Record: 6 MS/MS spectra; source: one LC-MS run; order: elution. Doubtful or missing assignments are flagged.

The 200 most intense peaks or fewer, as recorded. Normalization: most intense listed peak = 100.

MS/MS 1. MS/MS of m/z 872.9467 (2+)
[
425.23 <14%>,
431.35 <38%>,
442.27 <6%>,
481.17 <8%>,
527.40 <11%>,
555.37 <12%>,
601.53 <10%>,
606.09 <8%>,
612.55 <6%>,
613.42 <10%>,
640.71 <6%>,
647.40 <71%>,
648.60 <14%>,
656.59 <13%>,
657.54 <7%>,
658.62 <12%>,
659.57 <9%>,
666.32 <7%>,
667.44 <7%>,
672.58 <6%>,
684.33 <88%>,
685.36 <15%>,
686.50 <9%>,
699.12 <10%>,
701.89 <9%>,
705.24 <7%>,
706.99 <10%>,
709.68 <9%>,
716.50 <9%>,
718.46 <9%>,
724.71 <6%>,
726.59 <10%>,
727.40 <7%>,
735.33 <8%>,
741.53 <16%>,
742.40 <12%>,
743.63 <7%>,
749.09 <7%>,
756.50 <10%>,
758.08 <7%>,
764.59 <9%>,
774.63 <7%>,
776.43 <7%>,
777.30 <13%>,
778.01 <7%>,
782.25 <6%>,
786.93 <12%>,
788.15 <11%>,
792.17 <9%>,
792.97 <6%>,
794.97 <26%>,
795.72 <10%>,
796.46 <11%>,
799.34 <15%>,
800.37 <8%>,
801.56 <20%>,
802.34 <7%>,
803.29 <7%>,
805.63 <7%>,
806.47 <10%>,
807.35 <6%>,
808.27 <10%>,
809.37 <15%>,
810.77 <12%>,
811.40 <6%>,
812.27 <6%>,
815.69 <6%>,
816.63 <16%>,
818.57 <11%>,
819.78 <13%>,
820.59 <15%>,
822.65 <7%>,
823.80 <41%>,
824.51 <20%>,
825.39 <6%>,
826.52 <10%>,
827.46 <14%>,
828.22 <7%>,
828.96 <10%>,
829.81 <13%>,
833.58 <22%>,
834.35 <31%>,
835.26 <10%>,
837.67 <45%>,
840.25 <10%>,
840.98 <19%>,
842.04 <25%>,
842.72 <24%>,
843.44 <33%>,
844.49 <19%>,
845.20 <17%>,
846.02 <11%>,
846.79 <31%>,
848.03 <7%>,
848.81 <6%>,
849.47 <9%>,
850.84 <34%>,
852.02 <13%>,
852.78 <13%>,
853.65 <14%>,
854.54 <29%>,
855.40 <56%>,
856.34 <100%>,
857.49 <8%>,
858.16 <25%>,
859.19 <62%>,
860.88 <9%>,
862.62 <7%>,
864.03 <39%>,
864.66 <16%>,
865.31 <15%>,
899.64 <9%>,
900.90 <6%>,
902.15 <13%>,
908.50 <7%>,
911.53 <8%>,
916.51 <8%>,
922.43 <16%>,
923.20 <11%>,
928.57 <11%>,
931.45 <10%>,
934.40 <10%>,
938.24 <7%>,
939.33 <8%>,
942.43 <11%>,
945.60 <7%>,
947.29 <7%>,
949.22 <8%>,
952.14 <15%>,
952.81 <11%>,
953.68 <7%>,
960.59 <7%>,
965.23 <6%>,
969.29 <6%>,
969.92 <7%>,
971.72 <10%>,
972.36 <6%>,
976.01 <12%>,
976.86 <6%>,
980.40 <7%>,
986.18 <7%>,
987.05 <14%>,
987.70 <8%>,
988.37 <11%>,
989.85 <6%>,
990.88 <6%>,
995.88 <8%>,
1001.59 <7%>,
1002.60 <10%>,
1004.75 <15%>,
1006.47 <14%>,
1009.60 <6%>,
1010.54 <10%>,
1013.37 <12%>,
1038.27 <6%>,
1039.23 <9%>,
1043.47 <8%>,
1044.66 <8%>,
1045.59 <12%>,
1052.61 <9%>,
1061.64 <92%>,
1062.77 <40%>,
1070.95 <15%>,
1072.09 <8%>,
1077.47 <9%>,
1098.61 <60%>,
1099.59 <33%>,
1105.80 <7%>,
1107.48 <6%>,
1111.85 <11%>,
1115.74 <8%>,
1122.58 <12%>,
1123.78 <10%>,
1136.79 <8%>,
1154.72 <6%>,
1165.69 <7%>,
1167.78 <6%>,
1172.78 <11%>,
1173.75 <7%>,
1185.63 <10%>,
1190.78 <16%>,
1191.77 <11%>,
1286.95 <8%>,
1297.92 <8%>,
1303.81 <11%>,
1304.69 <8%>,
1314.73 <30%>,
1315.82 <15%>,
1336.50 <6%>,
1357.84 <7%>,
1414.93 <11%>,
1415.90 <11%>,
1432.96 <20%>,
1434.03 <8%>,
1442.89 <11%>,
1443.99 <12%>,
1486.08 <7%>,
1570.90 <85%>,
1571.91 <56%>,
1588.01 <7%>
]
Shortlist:
1) (+57.02)-VRELEGEVESEQKR: 0.60
Peak identities:
ion	m/z
b3-NH3	425.23
y3	431.35
b3	442.27
a4	527.40
b4	555.37
y5	647.40
y5 13C	648.60
b5	684.33
b5 13C	685.36
b6	741.53
y6	776.43
precursor-H2O(2+)	864.03
y9	1061.64
y9 13C	1062.77
b9	1098.61
b9 13C	1099.59
b10	1185.63
y10	1190.78
y10 13C	1191.77
y11	1303.81
y11 13C	1304.69
b11	1314.73
b11 13C	1315.82
b13	1570.90
b13 13C	1571.91

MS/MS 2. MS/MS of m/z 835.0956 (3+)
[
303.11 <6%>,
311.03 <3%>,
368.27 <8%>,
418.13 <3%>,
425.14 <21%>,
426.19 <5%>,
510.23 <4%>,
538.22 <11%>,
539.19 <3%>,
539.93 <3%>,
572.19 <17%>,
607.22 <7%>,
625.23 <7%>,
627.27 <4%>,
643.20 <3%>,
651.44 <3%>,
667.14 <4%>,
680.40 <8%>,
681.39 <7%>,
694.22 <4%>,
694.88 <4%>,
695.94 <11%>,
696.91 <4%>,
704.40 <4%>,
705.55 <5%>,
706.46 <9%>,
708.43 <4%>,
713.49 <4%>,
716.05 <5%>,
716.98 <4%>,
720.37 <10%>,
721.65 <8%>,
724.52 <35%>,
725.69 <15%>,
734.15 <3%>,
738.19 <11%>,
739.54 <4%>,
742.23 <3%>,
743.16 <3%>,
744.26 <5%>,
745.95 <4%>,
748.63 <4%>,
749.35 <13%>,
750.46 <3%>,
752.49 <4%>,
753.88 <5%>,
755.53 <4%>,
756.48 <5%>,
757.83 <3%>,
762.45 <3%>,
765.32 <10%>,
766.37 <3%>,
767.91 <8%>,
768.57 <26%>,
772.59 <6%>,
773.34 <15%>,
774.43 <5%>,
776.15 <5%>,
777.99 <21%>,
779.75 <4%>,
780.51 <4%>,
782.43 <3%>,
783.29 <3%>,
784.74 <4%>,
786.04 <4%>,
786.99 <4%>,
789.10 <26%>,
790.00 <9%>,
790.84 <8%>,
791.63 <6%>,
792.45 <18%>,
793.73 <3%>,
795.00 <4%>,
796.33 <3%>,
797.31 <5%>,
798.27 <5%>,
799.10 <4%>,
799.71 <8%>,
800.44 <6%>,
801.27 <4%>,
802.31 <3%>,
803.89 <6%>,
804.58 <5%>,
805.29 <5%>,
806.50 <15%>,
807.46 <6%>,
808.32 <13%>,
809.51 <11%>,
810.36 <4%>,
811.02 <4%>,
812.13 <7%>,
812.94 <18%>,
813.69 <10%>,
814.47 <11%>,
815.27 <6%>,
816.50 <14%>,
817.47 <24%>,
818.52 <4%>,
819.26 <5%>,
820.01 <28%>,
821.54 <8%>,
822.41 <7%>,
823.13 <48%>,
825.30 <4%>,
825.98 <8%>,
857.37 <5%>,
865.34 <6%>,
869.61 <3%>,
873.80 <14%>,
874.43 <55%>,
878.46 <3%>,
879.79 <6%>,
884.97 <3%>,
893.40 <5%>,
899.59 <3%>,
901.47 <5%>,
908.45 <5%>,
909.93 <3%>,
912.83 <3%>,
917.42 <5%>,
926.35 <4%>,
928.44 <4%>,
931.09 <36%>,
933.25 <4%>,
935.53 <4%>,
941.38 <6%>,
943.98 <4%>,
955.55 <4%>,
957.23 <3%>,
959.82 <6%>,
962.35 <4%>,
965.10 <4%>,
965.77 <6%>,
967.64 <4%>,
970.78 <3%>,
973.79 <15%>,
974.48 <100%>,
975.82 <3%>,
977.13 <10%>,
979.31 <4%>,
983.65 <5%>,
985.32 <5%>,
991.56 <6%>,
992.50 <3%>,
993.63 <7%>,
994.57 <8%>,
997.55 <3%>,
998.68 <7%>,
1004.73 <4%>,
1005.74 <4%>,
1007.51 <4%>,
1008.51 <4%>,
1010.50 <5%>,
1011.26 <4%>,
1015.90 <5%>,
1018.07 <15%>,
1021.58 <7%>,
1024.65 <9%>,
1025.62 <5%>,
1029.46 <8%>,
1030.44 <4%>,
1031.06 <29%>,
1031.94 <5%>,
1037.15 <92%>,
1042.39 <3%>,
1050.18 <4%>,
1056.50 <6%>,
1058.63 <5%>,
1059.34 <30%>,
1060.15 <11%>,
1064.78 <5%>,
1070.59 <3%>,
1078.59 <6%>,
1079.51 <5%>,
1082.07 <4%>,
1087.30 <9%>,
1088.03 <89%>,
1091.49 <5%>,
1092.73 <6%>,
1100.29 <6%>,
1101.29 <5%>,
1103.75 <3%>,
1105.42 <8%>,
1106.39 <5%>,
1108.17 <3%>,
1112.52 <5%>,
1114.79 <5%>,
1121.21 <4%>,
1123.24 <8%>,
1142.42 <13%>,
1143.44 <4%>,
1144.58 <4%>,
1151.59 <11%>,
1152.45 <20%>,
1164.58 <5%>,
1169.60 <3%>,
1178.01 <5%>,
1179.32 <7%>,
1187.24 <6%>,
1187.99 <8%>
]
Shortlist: unassigned

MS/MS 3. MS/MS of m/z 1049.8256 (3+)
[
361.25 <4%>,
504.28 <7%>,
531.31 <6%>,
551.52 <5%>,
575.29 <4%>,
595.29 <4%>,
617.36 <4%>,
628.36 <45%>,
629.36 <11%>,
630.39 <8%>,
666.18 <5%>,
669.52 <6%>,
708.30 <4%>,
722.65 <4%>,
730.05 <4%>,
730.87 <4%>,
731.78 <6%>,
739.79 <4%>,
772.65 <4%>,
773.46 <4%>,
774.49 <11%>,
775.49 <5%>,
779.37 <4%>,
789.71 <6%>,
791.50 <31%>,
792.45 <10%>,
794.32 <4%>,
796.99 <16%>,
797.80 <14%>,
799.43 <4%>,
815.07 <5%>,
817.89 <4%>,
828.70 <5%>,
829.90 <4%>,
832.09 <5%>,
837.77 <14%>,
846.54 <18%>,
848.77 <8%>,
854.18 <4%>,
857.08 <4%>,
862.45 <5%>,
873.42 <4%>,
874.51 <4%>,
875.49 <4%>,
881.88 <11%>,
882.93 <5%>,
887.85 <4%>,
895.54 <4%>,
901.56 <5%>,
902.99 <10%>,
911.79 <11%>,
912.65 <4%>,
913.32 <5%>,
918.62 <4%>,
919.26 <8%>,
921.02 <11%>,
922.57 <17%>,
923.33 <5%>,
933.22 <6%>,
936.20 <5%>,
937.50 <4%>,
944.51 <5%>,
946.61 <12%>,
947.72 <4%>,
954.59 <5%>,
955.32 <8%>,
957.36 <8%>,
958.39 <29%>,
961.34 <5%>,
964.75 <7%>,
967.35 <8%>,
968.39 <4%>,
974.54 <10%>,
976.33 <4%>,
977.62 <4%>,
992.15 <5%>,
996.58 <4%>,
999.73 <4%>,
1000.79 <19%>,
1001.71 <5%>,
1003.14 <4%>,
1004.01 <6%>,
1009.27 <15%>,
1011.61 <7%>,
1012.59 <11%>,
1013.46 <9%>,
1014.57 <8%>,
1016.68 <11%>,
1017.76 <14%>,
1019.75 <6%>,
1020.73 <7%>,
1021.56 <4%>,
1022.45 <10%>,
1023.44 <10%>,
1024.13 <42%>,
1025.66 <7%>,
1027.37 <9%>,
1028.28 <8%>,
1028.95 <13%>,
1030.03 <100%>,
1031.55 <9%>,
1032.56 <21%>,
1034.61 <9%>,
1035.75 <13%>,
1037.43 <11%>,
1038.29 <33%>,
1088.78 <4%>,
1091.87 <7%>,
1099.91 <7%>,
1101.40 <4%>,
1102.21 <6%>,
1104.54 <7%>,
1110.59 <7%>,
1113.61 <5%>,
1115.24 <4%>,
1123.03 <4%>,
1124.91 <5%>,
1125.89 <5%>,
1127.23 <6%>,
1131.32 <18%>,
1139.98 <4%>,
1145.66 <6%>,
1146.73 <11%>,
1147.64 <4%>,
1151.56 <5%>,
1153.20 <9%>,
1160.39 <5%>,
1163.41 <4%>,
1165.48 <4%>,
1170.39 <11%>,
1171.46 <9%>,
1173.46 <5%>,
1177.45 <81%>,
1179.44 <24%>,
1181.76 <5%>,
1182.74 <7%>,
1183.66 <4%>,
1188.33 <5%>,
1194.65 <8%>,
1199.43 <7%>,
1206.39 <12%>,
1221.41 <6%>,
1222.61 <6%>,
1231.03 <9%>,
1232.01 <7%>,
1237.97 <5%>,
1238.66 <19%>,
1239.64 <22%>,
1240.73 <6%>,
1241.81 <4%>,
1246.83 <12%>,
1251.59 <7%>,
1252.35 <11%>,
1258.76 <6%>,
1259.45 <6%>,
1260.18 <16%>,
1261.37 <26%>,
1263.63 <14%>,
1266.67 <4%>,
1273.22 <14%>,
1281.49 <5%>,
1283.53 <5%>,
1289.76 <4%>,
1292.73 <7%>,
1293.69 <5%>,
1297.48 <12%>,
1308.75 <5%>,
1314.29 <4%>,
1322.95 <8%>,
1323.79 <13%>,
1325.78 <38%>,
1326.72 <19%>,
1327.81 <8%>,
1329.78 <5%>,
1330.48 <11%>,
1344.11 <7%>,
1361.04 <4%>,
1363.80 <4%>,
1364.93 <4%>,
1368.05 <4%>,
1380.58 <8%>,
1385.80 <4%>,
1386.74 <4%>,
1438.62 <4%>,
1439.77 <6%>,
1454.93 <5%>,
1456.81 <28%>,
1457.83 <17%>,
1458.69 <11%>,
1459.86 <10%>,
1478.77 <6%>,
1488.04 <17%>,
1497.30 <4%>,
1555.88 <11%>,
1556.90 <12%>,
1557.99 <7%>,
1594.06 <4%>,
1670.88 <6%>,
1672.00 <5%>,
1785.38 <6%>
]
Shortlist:
1) C(+57.02)DIDIRKDLYAN(+0.98)NVMSGGTTMYPGIADR: 0.45
2) C(+57.02)DIDIRKDLYANN(+0.98)VMSGGTTMYPGIADR: 0.35
3) C(+57.02)DIDIR(+0.98)KDLYANNVMSGGTTMYPGIADR: 0.10
The site of the modification is ambiguous.
Protein: Actin, alpha skeletal muscle (Acta1, P68134) | Position in protein: 287-314
Peak identities for the leading candidate:
ion	m/z
b4	504.28
y5	531.31
b5	617.36
y6	628.36
y6 13C	629.36
y7-NH3	774.49
y7-NH3 13C	775.49
y7	791.50
y7 13C	792.45
b13(2+)	796.99
b14(2+)	846.54
b7	901.56
b15-H2O(2+)	902.99
y8	922.57
b16-H2O(2+)	946.61
y26(3+)	958.39
b18(2+)	1012.59
b8	1016.68
y9	1023.44
b21(2+) or y22-H2O(2+)	1179.44
y12	1238.66
b10	1292.73
b10 13C	1293.69
y24(2+)	1322.95
y13	1325.78
y13 13C	1326.72
b11	1363.80
b11 13C	1364.93
y14	1456.81
y14 13C	1457.83
b12	1478.77
y15	1555.88
y15 13C	1556.90

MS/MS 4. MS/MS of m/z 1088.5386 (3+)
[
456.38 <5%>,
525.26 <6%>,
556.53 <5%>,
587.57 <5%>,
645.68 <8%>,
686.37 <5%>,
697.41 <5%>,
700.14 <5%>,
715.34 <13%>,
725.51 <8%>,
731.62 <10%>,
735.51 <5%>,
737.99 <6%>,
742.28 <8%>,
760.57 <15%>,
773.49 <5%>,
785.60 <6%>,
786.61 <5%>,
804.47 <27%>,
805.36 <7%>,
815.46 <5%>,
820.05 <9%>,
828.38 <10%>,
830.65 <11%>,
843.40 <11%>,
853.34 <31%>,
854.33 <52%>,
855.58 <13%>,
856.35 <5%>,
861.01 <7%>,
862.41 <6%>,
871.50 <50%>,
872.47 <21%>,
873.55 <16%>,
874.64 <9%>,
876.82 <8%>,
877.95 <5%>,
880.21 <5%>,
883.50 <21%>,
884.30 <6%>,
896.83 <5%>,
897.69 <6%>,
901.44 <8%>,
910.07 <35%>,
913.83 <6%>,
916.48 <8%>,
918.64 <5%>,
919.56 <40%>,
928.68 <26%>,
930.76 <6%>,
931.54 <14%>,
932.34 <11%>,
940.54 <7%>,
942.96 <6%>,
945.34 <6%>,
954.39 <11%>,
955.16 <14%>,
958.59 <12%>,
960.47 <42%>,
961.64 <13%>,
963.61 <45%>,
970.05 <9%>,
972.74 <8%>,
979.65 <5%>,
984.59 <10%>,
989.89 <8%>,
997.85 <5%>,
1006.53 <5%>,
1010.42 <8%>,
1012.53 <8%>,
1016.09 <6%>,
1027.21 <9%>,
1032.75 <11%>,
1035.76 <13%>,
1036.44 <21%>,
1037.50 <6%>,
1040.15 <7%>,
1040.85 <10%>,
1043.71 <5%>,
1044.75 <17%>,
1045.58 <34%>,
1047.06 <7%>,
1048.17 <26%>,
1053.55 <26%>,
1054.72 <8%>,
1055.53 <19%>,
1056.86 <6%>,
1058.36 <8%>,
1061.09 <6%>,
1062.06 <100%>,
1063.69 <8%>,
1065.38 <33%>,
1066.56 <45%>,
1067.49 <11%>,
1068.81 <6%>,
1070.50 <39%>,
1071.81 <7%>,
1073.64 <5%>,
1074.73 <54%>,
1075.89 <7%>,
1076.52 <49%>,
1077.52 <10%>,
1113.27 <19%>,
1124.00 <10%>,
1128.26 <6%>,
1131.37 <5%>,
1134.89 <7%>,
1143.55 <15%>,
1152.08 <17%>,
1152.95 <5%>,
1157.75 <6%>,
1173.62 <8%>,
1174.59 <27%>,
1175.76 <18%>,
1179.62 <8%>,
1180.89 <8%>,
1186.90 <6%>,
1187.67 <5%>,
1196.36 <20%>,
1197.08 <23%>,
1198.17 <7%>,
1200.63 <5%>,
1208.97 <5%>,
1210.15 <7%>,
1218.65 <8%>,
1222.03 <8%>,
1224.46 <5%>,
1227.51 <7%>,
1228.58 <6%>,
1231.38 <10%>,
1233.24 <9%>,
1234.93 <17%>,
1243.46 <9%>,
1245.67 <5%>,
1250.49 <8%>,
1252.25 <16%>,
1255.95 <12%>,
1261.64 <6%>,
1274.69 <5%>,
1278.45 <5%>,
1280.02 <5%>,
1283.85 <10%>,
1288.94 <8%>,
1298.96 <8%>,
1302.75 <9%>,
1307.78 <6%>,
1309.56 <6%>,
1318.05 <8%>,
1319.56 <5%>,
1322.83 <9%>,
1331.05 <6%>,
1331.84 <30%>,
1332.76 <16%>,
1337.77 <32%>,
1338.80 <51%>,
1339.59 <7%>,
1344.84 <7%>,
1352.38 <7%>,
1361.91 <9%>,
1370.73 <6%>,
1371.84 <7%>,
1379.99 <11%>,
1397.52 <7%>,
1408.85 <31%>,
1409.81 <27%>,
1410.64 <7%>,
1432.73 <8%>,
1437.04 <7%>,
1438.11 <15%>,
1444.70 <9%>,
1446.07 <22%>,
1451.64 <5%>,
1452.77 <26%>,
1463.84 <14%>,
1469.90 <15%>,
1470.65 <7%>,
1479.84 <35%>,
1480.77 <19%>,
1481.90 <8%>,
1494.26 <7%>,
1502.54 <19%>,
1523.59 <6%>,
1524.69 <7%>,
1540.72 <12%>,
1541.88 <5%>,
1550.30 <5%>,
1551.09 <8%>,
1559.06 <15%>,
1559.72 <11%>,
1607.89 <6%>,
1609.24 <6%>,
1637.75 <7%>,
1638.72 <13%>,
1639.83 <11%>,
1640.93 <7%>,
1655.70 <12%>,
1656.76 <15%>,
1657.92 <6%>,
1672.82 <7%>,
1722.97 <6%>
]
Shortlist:
1) QREEQAEPDGTEVADKAAYLTSLNSADLLK with an M+1 precursor: 0.75
Peak identities:
ion	m/z
y7	760.57
y15(2+)	804.47
b15(2+)	828.38
b7-NH3	854.33
b7	871.50
b7 13C	872.47
y9	960.47
y9 13C	961.64
b18(2+)	963.61
y20(2+)	1062.06
b9-NH3	1066.56
b9-NH3 13C	1067.49
b21(2+)	1152.08
y11	1174.59
y11 13C	1175.76
b23(2+) or y24-H2O(2+)	1252.25
y12	1337.77
b12	1370.73
y13	1408.85
y13 13C	1409.81
b27(2+)	1446.07
y14	1479.84
y14 13C	1480.77
b28(2+)	1502.54
b14	1540.72
b14 13C	1541.88
b29(2+) or y29-H2O(2+)	1559.06
y15	1607.89
b15	1655.70
b15 13C	1656.76
y16	1722.97

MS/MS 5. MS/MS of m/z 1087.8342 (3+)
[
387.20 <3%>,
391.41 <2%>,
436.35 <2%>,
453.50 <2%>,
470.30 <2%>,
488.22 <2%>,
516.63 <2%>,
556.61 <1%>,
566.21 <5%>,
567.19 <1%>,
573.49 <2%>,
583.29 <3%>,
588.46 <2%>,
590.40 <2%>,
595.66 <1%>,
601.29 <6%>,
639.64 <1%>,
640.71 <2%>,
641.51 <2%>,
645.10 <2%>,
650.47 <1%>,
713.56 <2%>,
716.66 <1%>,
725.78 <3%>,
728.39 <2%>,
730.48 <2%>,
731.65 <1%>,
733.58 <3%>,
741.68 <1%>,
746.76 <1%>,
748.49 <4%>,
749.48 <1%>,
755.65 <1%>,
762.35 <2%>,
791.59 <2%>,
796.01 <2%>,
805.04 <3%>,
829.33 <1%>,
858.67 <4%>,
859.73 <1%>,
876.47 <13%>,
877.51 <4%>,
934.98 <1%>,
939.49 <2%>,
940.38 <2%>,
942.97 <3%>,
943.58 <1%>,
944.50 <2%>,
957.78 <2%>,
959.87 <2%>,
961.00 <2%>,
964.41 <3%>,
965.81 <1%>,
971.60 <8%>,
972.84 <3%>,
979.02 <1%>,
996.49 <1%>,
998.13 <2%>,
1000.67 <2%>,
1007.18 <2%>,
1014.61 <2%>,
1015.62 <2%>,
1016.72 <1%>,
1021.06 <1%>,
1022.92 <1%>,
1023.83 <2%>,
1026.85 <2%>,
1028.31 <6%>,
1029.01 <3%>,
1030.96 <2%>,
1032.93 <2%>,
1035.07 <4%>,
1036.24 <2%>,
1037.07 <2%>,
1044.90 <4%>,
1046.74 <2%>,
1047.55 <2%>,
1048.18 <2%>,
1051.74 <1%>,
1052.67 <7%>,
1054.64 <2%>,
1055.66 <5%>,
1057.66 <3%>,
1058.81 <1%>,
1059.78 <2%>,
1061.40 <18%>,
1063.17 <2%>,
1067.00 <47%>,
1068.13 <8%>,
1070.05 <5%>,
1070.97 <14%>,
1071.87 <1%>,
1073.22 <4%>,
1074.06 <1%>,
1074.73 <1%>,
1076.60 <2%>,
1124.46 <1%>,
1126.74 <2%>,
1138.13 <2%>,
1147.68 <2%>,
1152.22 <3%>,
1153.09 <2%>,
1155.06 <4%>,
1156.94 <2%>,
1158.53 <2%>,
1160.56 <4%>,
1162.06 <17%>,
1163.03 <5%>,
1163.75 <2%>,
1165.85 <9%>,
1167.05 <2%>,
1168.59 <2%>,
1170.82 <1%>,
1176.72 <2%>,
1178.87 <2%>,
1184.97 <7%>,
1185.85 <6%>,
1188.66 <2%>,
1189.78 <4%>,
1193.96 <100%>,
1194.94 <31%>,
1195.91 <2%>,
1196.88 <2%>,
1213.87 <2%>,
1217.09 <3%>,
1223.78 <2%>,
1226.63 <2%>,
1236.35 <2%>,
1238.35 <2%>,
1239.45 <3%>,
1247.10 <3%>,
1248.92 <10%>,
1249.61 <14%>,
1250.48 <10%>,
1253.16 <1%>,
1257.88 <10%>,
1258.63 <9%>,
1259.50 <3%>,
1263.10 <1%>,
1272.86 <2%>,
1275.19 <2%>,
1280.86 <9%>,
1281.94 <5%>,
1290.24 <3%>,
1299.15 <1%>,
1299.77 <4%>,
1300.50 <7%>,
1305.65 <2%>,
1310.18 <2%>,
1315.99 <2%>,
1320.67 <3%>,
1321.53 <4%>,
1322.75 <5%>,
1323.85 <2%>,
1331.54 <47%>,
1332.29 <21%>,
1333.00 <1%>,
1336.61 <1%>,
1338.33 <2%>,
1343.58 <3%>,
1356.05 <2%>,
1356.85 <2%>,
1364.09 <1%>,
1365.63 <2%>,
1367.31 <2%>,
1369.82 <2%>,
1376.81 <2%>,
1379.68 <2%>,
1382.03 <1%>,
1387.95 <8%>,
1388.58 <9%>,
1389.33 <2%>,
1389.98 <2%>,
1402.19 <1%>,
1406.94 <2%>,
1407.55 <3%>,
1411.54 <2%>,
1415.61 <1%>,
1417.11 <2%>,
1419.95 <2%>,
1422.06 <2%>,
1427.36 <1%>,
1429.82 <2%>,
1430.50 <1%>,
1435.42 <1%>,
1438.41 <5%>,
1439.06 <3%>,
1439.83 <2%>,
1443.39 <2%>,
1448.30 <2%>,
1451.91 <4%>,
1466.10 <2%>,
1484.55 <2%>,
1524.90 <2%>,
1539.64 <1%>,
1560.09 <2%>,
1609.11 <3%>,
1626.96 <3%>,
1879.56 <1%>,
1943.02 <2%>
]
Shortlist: no peptide assigned

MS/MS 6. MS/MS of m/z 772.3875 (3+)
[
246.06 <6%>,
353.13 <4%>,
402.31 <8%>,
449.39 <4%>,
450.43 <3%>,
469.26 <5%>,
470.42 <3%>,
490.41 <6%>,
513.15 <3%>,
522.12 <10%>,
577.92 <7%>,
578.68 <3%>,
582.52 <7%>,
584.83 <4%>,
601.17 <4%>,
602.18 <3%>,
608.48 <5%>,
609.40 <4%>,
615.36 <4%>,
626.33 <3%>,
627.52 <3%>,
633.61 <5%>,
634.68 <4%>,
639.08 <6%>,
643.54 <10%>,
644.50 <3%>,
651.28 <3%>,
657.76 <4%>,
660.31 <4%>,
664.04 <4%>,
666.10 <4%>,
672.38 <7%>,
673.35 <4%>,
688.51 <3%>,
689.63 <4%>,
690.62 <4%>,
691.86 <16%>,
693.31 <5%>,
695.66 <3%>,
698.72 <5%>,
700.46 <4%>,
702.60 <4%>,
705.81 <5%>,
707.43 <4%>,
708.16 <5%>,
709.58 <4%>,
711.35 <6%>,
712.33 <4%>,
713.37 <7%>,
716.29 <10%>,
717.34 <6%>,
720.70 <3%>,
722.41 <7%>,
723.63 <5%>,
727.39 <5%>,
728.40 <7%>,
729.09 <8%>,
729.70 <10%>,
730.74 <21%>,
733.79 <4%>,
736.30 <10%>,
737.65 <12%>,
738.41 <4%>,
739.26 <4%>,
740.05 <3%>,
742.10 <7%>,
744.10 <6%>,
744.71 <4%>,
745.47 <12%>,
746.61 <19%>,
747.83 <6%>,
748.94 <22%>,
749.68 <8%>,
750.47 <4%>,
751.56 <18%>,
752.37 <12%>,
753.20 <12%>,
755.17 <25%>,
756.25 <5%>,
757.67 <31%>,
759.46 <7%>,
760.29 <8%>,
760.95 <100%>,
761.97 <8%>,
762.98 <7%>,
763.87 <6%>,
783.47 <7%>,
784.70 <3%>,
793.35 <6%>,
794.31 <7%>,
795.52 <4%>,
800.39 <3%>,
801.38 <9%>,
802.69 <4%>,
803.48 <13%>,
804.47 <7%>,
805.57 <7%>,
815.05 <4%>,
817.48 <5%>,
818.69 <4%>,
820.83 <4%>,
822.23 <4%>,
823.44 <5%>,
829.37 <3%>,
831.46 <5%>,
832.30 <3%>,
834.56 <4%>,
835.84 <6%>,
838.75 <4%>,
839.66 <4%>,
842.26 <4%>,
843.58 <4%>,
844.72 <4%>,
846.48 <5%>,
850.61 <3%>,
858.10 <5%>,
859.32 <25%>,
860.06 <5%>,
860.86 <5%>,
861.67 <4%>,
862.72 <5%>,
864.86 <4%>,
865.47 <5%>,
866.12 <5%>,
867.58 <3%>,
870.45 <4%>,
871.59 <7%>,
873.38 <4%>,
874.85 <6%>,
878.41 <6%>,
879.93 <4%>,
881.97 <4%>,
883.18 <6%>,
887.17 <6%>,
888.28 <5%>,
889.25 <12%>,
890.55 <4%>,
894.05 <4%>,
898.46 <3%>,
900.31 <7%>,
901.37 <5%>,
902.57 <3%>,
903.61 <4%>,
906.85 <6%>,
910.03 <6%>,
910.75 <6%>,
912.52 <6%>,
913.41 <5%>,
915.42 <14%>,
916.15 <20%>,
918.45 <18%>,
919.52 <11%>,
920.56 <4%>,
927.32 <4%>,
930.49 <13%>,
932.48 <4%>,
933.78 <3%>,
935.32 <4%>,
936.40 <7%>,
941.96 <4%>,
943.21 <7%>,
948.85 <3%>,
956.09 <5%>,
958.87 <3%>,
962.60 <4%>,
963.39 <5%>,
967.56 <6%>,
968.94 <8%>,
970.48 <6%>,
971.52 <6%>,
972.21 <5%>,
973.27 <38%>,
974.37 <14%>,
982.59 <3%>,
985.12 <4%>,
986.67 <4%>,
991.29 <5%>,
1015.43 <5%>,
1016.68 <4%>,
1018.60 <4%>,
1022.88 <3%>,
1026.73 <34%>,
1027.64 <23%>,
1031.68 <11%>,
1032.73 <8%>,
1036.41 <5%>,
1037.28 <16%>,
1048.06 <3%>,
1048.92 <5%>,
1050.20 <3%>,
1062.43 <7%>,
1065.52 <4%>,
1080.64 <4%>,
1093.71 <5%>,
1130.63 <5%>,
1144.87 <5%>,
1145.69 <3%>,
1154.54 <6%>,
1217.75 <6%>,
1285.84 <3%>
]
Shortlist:
1) QNKDLMELQALIDSH(+57.02)FEAR: 0.80
2) QNKDLMELQALIDSHFE(+57.02)AR: 0.05
The site of the modification is ambiguous.
Protein: Troponin T, fast skeletal muscle (Tnnt3, Q9QZ47) | Position in protein: 78-96
Peak identities for the leading candidate:
ion	m/z
y4	522.12
y17(3+)	691.86
y5	716.29
y5 13C	717.34
y6	803.48
y6 13C	804.47
b7 or y14(2+)	859.32
y15(2+)	915.42
y7	918.45
y7 13C	919.52
y16(2+)	973.27
b17-H2O(2+)	1026.73
y8	1031.68
y8 13C	1032.73
y17(2+)	1037.28

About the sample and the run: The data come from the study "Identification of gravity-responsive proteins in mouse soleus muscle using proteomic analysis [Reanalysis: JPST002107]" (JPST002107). Species of origin: Mus musculus. Soleus muscle proteins, apparently split into soluble and insoluble fractions, tryptic digestion, LC-MS/MS data-dependent acquisition on LTQ Orbitrap Elite; Mascot search against UniProt, 1% FDR; label-free quantification in Progenesis. Enzymatic digestion was performed using trypsin. The mass spectrometer used was LTQ Orbitrap Elite, with CID as the fragmentation method. Expect fragment mass errors of up to 0.5 m/z.